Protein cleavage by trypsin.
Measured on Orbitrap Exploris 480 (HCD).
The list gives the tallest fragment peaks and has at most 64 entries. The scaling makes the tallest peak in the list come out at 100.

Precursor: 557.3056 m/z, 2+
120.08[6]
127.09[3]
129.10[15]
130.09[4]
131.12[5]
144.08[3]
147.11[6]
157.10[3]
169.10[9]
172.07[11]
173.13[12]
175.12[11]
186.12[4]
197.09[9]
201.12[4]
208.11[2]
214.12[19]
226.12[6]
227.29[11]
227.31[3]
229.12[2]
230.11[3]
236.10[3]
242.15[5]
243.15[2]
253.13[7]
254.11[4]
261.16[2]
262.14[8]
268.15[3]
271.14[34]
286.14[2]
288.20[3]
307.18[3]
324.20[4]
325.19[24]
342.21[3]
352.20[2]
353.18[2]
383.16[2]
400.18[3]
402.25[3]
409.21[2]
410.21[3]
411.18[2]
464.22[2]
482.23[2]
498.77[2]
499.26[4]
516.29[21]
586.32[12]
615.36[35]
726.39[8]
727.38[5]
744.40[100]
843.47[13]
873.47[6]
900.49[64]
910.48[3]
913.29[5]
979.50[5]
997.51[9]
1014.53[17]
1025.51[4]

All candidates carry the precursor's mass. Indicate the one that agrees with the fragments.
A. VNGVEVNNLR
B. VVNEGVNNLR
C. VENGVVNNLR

Answer: A
Matching the b and y ions to the spectrum gives 11 for A, 7 for B and 9 for C.

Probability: 0.99
Fragment annotation: y1 175.12, y2 288.20, y3 402.25, y4 516.29, y5 615.36, y6 744.40, y7 843.47, y8 900.49, y9 1014.53, b2 214.12, b3 271.14, y6-H2O 726.39, y9-NH3 997.51, y9-H2O++ 498.77, b2-NH3 197.09, b3-H2O 253.13, b3-NH3 254.11, b4-H2O 352.20, b4-NH3 353.18, b5-NH3 482.23, a2 186.12, a3 243.15, int(GV-CO) 129.10, int(NG-CO) 144.08, int(GV) 157.10, int(NG) 172.07, int(VE-CO) 201.12, int(VE) 229.12, int(GVE) 286.14, int(NGVE) 400.18